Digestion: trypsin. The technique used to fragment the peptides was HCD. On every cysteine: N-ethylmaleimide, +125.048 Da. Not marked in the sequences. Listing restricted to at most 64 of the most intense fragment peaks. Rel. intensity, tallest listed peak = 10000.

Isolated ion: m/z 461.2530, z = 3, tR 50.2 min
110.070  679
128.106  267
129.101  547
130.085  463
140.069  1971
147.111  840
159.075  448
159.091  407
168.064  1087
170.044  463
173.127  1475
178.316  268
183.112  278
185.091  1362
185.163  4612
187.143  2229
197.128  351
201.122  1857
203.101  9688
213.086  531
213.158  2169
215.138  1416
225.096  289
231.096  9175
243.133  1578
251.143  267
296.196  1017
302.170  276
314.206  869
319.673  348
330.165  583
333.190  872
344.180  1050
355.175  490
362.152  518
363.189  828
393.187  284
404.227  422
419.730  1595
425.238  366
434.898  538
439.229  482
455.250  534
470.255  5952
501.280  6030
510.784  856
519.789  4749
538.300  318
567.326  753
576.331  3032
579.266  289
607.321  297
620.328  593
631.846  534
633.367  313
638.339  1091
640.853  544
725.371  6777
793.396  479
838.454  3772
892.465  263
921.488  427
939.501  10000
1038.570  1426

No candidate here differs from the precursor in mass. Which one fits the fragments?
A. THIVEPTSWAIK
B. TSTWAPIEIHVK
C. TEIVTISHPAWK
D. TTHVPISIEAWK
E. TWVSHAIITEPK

Pick C, TEIVTISHPAWK. Matching the b and y ions to the spectrum gives 2 for A, 2 for B, 19 for C, 7 for D and 2 for E.

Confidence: 0.99
Peak identities:
* 110.07 = imm. H
* 129.10 = y1-H2O+
* 130.09 = y1-NH3+
* 147.11 = y1+
* 159.09 = imm. W
* 173.13 = int. VT-CO
* 183.11 = int. VT-H2O
* 185.16 = int. IV-CO
* 187.14 = int. TI-CO
* 197.13 = int. TI-H2O
* 201.12 = int. VT
* 203.10 = a2+
* 213.09 = b2-H2O+
* 213.16 = int. IV
* 215.14 = int. TI
* 225.10 = int. SH
* 231.10 = b2+
* 243.13 = int. EI
* 251.14 = y4++
* 296.20 = int. IVT-H2O
* 302.17 = int. TIS
* 314.21 = int. IVT
* 319.67 = y5++
* 333.19 = y2+
* 344.18 = b3+
* 355.18 = int. PAW
* 363.19 = y6++
* 393.19 = int. SHPA
* 404.23 = y3+
* 419.73 = y7++
* 425.24 = b4-H2O+
* 439.23 = int. TISH
* 455.25 = prec-H2O+++
* 470.26 = y8++
* 501.28 = y4+
* 510.78 = y9-H2O++
* 519.79 = y9++
* 567.33 = y10-H2O++
* 576.33 = y10++
* 631.85 = y11-H2O++
* 638.34 = y5+
* 640.85 = y11++
* 725.37 = y6+
* 838.45 = y7+
* 921.49 = y8-H2O+
* 939.50 = y8+
* 1038.57 = y9+